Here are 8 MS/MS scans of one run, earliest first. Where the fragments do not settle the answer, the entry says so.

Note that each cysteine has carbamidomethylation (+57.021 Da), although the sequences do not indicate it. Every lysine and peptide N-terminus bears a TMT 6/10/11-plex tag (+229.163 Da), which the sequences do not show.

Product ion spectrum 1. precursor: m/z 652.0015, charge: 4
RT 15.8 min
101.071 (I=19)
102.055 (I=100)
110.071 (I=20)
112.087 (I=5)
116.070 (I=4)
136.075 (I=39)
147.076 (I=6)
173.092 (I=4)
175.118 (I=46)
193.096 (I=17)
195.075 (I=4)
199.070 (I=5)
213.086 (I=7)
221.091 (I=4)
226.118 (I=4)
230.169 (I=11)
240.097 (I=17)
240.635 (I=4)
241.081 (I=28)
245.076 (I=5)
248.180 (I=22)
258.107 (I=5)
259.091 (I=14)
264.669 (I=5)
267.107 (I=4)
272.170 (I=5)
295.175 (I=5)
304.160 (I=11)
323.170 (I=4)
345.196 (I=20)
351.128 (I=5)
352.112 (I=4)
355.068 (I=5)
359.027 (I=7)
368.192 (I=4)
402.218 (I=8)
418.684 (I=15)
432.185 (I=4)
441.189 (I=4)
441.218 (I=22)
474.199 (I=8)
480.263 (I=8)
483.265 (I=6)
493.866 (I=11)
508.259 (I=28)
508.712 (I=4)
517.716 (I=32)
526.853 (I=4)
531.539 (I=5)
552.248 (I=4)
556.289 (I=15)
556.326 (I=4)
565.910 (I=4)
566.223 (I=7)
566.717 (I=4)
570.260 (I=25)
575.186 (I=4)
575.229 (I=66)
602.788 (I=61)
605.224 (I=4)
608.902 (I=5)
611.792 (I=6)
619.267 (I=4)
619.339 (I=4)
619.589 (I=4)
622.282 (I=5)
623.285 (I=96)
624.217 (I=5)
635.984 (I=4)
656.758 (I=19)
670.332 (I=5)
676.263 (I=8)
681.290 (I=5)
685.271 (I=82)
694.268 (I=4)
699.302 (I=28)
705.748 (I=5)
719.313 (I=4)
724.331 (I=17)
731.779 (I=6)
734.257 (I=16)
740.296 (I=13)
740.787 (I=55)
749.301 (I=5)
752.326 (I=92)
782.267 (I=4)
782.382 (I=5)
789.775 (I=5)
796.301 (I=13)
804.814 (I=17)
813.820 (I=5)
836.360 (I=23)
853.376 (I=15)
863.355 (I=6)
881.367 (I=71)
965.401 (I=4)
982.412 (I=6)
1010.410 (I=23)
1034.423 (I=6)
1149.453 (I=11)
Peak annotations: y1 = 175.118 | y2 = 304.160 | y3 = 441.218 | y4 = 570.260 | y5 = 699.302 | y6 = 836.360 | y6^2 = 418.684 | y7 = 965.401 | y9^2 = 624.217 | y10^2 = 705.748 | y11^2 = 734.257 | b1 = 345.196 | b2 = 508.259 | b3 = 623.285 | b4 = 752.326 | b5 = 881.367 | b6 = 1010.410 | y4-H2O = 552.248 | y5-H2O = 681.290 | y7-H2O^2 = 474.199 | y8-H3PO4 = 1034.423 | y8-H3PO4^2 = 517.716 | y9-H3PO4 = 1149.453 | y9-H3PO4^2 = 575.229 | y10-H3PO4^2 = 656.758 | y11-H3PO4^2 = 685.271 | y12-H3PO4^2 = 749.301 | y12-NH3^2 = 789.775 | y13-H3PO4^2 = 813.820 | b5-H2O = 863.355 | a2 = 480.263 | a4 = 724.331 | a5 = 853.376 | a6 = 982.412 | internal GY-CO = 193.096 | internal GY = 221.091 | internal EQ-H2O = 240.097 | internal EE-H2O = 241.081 | internal DE = 245.076 | internal EQ = 258.107 | internal EE = 259.091 | internal EH = 267.107 | immonium Q = 101.071 | immonium E = 102.055 | immonium H = 110.071 | immonium R-NH3 = 112.087 | immonium Y = 136.075 | intact tag = 230.169
Candidates:
  DYDEEEQGYDS(+79.97)EHEEHER: 0.99
Precursor mass error: +0.2 ppm
Bonds covered: 16 of 17
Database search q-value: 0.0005
Species: Danio rerio

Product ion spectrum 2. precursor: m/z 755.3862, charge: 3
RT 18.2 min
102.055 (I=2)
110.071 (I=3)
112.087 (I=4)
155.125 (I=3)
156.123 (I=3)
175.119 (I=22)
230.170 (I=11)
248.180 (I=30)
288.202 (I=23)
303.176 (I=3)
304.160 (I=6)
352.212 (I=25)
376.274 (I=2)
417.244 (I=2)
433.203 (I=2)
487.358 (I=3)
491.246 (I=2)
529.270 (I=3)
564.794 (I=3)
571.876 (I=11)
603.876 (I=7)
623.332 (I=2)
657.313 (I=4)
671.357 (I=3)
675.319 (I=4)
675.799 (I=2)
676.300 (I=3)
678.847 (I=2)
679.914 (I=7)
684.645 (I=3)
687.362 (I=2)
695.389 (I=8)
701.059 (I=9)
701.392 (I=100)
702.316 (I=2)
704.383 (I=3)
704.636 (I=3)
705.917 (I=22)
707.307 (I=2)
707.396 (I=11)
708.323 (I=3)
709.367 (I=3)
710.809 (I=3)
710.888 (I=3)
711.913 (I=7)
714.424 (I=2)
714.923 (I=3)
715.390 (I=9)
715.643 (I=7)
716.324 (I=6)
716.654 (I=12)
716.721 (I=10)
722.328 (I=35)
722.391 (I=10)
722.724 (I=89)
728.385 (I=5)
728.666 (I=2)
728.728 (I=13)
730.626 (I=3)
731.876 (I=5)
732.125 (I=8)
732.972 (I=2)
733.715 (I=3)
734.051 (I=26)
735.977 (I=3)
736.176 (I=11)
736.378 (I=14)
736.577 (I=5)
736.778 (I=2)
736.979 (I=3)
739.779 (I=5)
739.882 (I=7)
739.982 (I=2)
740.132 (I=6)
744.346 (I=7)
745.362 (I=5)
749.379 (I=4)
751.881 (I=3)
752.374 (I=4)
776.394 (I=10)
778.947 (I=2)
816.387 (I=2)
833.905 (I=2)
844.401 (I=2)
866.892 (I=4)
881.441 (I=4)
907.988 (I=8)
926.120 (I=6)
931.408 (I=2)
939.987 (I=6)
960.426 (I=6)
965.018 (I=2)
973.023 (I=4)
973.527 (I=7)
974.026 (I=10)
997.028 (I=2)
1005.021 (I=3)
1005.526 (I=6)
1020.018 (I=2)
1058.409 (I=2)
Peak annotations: y1 = 175.119 | y2 = 288.202 | y3 = 417.244 | y8 = 1058.409 | b4^2 = 603.876 | b6^2 = 711.913 | y5-H2O = 657.313 | y6-H3PO4 = 744.346 | y8-H3PO4 = 960.426 | b10-H3PO4^2 = 939.987 | prec-H3PO4^3 = 722.724 | prec-CH4SO^3 = 734.051 | prec-H2O^3 = 749.379 | immonium E = 102.055 | immonium R-NH3 = 112.087 | intact tag = 230.170
Candidates:
  KM(+15.99)KDTDS(+79.97)EEEIR: 0.99
Precursor mass error: -0.4 ppm
Bonds covered: 5 of 11
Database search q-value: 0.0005
Species: Danio rerio

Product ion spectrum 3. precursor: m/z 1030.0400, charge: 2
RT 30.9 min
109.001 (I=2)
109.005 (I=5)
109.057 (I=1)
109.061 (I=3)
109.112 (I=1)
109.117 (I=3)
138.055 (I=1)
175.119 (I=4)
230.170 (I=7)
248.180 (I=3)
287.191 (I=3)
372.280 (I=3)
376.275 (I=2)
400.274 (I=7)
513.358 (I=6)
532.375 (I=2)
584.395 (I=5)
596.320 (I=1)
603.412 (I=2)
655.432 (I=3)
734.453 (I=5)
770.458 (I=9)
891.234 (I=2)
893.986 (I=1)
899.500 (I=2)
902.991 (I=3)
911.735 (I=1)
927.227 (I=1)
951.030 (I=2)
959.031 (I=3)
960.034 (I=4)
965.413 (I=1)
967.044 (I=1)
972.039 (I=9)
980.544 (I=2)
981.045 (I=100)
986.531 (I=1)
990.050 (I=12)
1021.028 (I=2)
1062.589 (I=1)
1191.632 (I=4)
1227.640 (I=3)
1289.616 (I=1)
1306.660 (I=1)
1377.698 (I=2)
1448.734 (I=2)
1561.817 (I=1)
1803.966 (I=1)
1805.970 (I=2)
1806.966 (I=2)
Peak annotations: y1 = 175.119 | y2 = 532.375 | y3 = 603.412 | y4 = 734.453 | y9 = 1289.616 | b1 = 287.191 | b2 = 400.274 | b3 = 513.358 | b4 = 584.395 | b5 = 655.432 | b6 = 770.458 | b7 = 899.500 | b8 = 986.531 | y8-H3PO4 = 1062.589 | y9-H3PO4 = 1191.632 | y9-H3PO4^2 = 596.320 | y10-H3PO4 = 1306.660 | y11-H3PO4 = 1377.698 | y12-H3PO4 = 1448.734 | y13-H3PO4 = 1561.817 | b11-H3PO4 = 1227.640 | b14-H3PO4^2 = 893.986 | a2 = 372.280 | prec-H3PO4^2 = 981.045 | prec-H2O^2 = 1021.028 | intact tag = 230.170
Candidates:
  GILAADEST(+79.97)GTMAKR: 0.55
  GILAADESTGT(+79.97)MAKR: 0.40
  GILAADES(+79.97)TGTMAKR: 0.05
The doubt is over which residue is modified.
Species: Danio rerio

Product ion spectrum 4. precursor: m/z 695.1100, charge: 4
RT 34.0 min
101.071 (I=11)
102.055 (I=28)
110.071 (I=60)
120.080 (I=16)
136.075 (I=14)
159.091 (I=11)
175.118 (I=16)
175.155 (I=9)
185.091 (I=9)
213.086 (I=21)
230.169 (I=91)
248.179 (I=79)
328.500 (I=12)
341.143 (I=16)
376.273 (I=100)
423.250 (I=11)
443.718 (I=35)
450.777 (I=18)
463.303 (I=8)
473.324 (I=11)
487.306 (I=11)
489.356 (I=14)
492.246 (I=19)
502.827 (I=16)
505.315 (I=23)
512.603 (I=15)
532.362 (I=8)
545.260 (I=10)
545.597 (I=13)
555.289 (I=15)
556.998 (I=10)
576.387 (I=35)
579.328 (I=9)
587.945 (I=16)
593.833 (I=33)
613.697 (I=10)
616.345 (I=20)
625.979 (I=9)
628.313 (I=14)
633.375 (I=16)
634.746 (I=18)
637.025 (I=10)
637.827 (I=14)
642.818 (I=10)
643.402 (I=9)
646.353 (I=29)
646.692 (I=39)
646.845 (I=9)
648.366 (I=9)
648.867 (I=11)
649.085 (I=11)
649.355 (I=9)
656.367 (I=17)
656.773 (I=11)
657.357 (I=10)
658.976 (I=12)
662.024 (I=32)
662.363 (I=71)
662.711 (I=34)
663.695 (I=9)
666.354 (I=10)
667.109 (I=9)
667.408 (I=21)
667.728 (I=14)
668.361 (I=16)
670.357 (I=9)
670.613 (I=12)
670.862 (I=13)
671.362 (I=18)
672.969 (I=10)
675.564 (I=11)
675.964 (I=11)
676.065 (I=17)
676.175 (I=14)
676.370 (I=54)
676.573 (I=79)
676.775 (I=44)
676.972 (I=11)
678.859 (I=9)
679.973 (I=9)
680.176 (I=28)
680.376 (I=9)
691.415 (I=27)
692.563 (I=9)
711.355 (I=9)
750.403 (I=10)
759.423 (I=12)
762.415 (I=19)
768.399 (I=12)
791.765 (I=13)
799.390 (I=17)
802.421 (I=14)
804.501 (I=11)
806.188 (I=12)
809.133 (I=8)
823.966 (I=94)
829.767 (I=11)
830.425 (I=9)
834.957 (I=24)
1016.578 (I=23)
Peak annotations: y1 = 376.273 | y2 = 489.356 | y3 = 576.387 | y4 = 691.415 | y5 = 804.501 | y7 = 1016.578 | y10^2 = 678.859 | b7^2 = 642.818 | b8^2 = 711.355 | b10^3 = 545.260 | b11^3 = 587.945 | b7-H3PO4^2 = 593.833 | b8-H3PO4^2 = 662.363 | b10-H3PO4^2 = 768.399 | prec-H3PO4^4 = 670.613 | internal PDQ = 341.143 | immonium Q = 101.071 | immonium H = 110.071 | intact tag = 230.169 | b10^3 iso1 = 545.597 | prec-H3PO4^4 iso1 = 670.862
Candidates:
  KMNGS(+79.97)LDHPDQPDIDSIK: 0.99
Precursor mass error: +1.2 ppm
Bonds covered: 9 of 17
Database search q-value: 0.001

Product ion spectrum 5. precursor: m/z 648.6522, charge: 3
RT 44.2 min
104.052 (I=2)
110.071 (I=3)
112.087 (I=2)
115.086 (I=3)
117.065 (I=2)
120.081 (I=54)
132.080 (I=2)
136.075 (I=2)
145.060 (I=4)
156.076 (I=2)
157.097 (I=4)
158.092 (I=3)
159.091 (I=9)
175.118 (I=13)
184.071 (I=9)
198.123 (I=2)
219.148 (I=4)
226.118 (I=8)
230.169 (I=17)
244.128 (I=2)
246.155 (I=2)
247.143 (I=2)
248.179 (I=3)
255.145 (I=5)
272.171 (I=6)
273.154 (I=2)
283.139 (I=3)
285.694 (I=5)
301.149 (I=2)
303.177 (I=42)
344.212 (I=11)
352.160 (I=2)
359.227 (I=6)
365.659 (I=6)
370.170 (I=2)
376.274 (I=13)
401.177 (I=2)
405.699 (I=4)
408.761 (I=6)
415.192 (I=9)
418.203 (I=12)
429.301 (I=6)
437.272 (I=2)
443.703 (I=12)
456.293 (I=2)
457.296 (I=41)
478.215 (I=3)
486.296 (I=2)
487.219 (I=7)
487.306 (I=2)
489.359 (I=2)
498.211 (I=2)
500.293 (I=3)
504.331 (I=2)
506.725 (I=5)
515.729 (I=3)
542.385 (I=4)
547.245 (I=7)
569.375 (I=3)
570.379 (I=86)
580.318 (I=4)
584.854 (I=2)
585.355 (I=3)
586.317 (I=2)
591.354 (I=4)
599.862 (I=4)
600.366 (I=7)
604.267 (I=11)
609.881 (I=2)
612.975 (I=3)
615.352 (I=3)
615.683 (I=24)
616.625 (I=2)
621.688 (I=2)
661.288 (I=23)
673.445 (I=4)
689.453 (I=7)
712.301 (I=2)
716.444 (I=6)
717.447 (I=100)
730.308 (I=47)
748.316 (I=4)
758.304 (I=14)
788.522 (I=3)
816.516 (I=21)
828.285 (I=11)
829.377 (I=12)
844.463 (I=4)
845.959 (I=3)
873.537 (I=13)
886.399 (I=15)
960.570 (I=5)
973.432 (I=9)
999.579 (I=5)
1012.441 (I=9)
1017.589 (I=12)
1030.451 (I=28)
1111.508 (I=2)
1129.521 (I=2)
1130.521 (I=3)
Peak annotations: y1 = 175.118 | y2 = 246.155 | y3 = 303.177 | y4 = 418.203 | y5 = 547.245 | y6 = 604.267 | y7 = 661.288 | y8 = 828.285 | b1 = 344.212 | b2 = 457.296 | b3 = 570.379 | b4 = 717.447 | b5 = 816.516 | b6 = 873.537 | b7 = 960.570 | b8 = 1017.589 | y1-NH3 = 158.092 | y4-NH3 = 401.177 | y8-H3PO4 = 730.308 | y8-H3PO4^2 = 365.659 | y9-H3PO4 = 829.377 | y9-H3PO4^2 = 415.192 | y10-H3PO4 = 886.399 | y10-H3PO4^2 = 443.703 | y11-H3PO4 = 973.432 | y11-H3PO4^2 = 487.219 | y12-H3PO4 = 1030.451 | y12-H3PO4^2 = 515.729 | y13-H3PO4 = 1129.521 | b8-H2O = 999.579 | a2 = 429.301 | a3 = 542.385 | a4 = 689.453 | a5 = 788.522 | internal GS-CO = 117.065 | internal GS = 145.060 | internal VG = 157.097 | internal FV-CO = 219.148 | internal VGS-H2O = 226.118 | internal VGS = 244.128 | internal FV = 247.143 | internal VGSG = 301.149 | immonium R-NH3 = 112.087 | immonium F = 120.081 | intact tag = 230.169 | y13-H3PO4 iso1 = 1130.521
Candidates:
  NLLFVGSGVS(+79.97)GGEDGAR: 0.99
Precursor mass error: -0.3 ppm
Bonds covered: 16 of 16
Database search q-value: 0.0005
Species: Danio rerio

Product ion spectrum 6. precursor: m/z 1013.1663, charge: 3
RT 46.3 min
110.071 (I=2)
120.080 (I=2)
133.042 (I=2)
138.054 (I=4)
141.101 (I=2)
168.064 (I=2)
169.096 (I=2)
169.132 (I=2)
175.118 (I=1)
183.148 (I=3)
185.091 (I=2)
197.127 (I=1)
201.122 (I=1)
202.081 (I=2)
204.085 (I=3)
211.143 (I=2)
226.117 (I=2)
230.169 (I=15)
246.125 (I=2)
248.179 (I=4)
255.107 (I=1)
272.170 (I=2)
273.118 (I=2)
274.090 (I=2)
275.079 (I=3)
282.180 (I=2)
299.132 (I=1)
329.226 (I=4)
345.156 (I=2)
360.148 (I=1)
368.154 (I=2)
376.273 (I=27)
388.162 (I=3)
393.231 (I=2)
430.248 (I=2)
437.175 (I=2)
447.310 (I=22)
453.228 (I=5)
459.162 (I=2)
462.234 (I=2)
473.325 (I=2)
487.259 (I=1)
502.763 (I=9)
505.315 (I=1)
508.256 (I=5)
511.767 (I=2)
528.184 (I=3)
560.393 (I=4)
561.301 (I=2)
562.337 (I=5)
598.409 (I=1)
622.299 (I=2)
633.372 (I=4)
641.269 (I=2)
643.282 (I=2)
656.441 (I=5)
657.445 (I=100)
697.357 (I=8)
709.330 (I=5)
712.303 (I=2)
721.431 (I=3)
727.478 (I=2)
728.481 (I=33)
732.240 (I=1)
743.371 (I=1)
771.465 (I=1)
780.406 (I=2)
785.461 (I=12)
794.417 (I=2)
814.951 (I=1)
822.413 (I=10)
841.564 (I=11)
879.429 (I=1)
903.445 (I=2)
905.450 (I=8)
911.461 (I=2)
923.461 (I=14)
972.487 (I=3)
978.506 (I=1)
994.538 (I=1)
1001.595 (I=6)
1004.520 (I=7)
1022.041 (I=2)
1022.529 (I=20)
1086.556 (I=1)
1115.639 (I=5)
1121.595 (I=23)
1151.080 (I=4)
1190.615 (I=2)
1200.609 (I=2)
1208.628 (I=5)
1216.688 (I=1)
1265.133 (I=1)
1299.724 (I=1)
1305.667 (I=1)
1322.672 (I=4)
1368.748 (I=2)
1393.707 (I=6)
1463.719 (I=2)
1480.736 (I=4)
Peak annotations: y1 = 376.273 | y2 = 447.310 | y3 = 560.393 | y4 = 657.445 | y4^2 = 329.226 | y5 = 728.481 | y6 = 841.564 | y7 = 1001.595 | y8 = 1115.639 | y9 = 1216.688 | b1 = 393.231 | b2 = 508.256 | b3 = 622.299 | b4 = 709.330 | b5 = 822.413 | b6 = 923.461 | b7 = 1022.529 | b8 = 1121.595 | b9 = 1208.628 | b10 = 1322.672 | b11 = 1393.707 | b12 = 1480.736 | y10-H3PO4 = 1299.724 | b6-H2O = 905.450 | b7-H2O = 1004.520 | b9-H2O = 1190.615 | b12-NH3 = 1463.719 | a5 = 794.417 | a7 = 994.538 | internal AP-CO = 141.101 | internal AP = 169.096 | internal PL-CO = 183.148 | internal SL = 201.122 | internal NS = 202.081 | internal PL = 211.143 | internal SNA-H2O = 255.107 | internal SNA = 273.118 | internal NC = 275.079 | internal LAP = 282.180 | internal CLA = 345.156 | internal SNAS = 360.148 | internal NCL = 388.162 | immonium C(cam) = 133.042 | intact tag = 230.169
Candidates:
  YDNSLTVVSNASCT(+79.97)TNCLAPLAK: 0.80
  YDNSLTVVSNASCTT(+79.97)NCLAPLAK: 0.10
  YDNSLTVVSNAS(+79.97)CTTNCLAPLAK: 0.10
The doubt is over which residue is modified.
Species: Danio rerio

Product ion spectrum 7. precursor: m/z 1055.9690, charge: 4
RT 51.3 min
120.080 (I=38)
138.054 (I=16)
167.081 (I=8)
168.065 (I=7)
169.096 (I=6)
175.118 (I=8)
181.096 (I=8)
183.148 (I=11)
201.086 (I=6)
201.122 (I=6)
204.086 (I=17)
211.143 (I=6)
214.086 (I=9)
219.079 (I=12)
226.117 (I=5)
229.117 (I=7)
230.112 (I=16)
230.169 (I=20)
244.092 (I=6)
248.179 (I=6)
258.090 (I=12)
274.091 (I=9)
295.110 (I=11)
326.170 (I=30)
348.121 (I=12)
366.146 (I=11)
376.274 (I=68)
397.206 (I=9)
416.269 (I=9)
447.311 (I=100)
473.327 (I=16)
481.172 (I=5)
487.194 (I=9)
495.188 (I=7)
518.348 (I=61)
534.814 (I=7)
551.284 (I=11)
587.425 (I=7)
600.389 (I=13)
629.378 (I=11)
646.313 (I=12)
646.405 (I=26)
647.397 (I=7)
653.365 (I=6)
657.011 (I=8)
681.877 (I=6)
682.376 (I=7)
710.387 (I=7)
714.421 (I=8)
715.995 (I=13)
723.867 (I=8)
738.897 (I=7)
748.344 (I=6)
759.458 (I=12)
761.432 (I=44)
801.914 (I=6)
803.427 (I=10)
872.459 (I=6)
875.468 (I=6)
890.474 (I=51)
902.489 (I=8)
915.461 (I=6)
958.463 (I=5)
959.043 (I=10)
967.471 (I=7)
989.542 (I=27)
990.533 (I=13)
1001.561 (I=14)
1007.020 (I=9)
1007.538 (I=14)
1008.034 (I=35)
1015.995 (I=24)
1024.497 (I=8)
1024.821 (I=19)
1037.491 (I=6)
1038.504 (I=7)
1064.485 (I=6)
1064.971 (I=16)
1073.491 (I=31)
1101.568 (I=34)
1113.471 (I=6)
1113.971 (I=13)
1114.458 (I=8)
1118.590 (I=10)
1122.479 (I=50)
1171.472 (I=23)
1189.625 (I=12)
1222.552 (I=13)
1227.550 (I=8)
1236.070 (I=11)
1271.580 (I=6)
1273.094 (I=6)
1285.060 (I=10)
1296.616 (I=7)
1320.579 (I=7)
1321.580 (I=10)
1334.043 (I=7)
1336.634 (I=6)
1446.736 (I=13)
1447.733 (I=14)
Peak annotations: y1 = 376.274 | y2 = 447.311 | y3 = 518.348 | y4 = 646.405 | y5 = 761.432 | y6 = 890.474 | y7 = 989.542 | y8 = 1118.590 | y9 = 1189.625 | b1 = 587.425 | b9^2 = 653.365 | b10^2 = 681.877 | b11^2 = 710.387 | b12^2 = 738.897 | b19^2 = 1171.472 | b22^2 = 1334.043 | y4-NH3 = 629.378 | y6-H2O = 872.459 | y8-NH3 = 1101.568 | y8-NH3^2 = 551.284 | b14-H3PO4^2 = 801.914 | b18-H3PO4^2 = 1064.971 | b19-H3PO4^2 = 1122.479 | b21-H3PO4^2 = 1227.550 | b22-H3PO4^2 = 1285.060 | b23-H3PO4^2 = 1320.579 | internal PL-CO = 183.148 | internal AE = 201.086 | internal LD-CO = 201.122 | internal PL = 211.143 | internal M(+15.99)A = 219.079 | internal LD = 229.117 | internal DQ = 244.092 | internal FM(+15.99) = 295.110 | internal DPL = 326.170 | internal M(+15.99)AE = 348.121 | internal AFM(+15.99) = 366.146 | internal PLDA = 397.206 | internal DAFM(+15.99) = 481.172 | internal FM(+15.99)AE = 495.188 | immonium F = 120.080 | intact tag = 230.169 | b10^2 iso1 = 682.376
Candidates:
  KQFQSGGGGGGGGS(+79.97)DS(+79.97)EDDPLDAFM(+15.99)AEVEDQAAK: 0.99
Precursor mass error: -1.7 ppm
Bonds covered: 16 of 33
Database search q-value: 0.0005
Species: Danio rerio

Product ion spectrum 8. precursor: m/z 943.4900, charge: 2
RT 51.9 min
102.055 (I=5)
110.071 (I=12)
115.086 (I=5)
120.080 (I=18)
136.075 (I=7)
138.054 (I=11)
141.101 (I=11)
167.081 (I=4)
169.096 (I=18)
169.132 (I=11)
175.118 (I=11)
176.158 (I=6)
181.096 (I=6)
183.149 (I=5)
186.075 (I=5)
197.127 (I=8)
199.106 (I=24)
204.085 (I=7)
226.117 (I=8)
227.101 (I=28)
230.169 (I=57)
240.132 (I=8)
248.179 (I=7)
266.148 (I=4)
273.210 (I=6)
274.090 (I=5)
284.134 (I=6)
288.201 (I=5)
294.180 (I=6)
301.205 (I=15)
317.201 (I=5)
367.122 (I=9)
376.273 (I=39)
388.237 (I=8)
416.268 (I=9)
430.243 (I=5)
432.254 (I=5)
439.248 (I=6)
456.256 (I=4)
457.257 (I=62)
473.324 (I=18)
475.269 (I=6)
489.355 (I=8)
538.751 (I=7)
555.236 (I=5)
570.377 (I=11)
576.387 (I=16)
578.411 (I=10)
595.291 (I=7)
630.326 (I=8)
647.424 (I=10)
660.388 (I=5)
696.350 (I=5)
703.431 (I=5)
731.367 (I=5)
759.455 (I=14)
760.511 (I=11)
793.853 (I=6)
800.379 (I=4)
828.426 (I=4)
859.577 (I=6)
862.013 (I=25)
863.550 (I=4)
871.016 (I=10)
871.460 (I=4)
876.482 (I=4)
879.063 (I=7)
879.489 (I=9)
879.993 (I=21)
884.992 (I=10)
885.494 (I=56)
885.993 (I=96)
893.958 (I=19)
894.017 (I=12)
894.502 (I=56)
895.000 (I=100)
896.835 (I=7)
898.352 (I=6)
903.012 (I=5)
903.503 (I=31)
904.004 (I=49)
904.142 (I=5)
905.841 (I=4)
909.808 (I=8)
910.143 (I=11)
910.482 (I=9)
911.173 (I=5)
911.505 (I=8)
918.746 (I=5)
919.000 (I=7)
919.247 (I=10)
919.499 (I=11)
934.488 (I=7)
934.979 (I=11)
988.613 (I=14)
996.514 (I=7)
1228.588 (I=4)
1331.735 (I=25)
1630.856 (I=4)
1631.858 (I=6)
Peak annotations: y1 = 376.273 | y2 = 489.355 | y3 = 576.387 | y4 = 647.424 | y5 = 760.511 | y6 = 859.577 | y7 = 988.613 | y10 = 1331.735 | b1 = 301.205 | b2 = 388.237 | b3 = 555.236 | b6 = 898.352 | b3-H3PO4 = 457.257 | b6-H3PO4 = 800.379 | a1 = 273.210 | prec-H3PO4^2 = 894.502 | prec-H2O^2 = 934.488 | prec-NH3^2 = 934.979 | immonium E = 102.055 | intact tag = 230.169 | prec-H3PO4^2 iso1 = 895.000
Candidates:
  ASS(+79.97)PMDEVLASLK: 0.99
Precursor mass error: -1.0 ppm
Bonds covered: 10 of 12
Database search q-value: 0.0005
Species: Danio rerio

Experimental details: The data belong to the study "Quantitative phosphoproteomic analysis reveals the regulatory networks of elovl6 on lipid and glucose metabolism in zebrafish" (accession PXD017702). The biological material was derived from Danio rerio. The study asks how loss of the fatty acid elongase elovl6 rewires lipid and glucose metabolism in zebrafish liver. Livers of wild-type and elovl6 knockout fish (three fish pooled per sample, three samples per genotype) were analysed by transcriptomics, TMT proteomics and TMT phosphoproteomics. These runs are high-pH fractions of one TMT-labelled, phosphopeptide-enriched pool holding both genotypes. Liver lysis in 8 M urea, trypsin digestion, TMT labelling and pooling, high-pH reverse-phase fractionation into 6 fractions, IMAC phosphopeptide enrichment; nanoLC (EASY-nLC 1000) Q Exactive Plus DDA, HCD. Sample details: material: liver; extract: IMAC phosphopeptide enrichment; tmt mix: wild type and elovl6 knockout livers. The protein sample was treated with trypsin for digestion. Instrument and fragmentation method: Q Exactive Plus, HCD.